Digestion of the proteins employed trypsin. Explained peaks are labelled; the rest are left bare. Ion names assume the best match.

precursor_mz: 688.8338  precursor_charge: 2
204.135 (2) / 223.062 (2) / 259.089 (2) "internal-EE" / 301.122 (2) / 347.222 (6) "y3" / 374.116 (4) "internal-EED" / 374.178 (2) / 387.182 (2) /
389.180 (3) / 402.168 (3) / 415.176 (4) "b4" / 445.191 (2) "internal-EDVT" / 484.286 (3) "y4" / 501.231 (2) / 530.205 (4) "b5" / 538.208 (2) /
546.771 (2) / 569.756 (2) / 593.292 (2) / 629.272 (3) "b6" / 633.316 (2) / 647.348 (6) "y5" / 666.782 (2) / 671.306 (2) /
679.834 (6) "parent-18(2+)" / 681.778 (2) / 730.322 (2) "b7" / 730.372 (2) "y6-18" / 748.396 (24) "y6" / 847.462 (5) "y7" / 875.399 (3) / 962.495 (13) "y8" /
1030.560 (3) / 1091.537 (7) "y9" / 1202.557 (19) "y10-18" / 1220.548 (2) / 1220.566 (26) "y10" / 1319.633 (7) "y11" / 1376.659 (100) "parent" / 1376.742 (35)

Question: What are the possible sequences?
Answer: GVEEDVTYHLSK (high, 99%)

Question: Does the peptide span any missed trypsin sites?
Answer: None present.